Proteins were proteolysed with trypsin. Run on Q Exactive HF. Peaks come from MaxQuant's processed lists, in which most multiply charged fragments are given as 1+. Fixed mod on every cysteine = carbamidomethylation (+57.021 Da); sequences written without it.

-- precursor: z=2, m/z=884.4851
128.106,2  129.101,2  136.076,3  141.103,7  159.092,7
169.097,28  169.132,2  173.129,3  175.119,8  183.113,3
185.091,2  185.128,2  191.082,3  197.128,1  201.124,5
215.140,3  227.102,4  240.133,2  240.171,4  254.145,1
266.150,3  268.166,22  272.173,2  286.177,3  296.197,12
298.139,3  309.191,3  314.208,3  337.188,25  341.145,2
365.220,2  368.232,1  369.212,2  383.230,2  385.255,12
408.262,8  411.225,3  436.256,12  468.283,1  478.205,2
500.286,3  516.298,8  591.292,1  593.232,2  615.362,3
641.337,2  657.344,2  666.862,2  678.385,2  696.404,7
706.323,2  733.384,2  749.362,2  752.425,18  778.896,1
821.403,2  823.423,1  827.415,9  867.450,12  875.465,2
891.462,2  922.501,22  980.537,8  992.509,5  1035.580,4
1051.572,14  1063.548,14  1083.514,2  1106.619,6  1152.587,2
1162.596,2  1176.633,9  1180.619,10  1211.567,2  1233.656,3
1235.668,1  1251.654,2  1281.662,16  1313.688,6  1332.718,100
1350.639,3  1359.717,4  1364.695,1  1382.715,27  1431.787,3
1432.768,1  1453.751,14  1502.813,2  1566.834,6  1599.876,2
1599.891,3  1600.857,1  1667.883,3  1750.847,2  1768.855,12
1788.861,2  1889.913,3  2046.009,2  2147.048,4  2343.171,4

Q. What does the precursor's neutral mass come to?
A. Neutral mass = 2 × (m/z − 1.00728) = 1766.956 Da.

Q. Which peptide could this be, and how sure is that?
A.
1) PAPAVPEALPEPVPERV | 99%

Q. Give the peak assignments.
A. {"y12": 1332.718, "b2": 169.097, "b4": 337.188, "int PAV": 268.166, "y8": 922.501, "b5": 436.256, "a5": 408.262, "y6": 696.404, "a2": 141.103, "y10": 1106.619, "y9": 1035.580, "int PEAL": 411.225, "b3": 266.150, "int PEA": 298.139, "y13": 1431.787, "y4": 500.286, "a4": 309.191, "y15": 1599.876, "y14": 1502.813, "int APA": 240.133, "b8": 733.384, "int PAVP": 365.220, "y12^2": 666.862, "y11": 1235.668}
Further peaks fit a co-eluting peptide: VTLATTEAIDHVMPLR, 2+, precursor 883.98. Ions: y1 175.119, b2 201.124, b3 314.208, y3 385.255, y4 516.298, y5 615.362, y6 752.425, y7 867.450, y8 980.537, y9 1051.572, b11 1152.587, y10 1180.619, b12 1251.654, y11 1281.662, y12 1382.715, y13 1453.751, y14 1566.834, y15 1667.883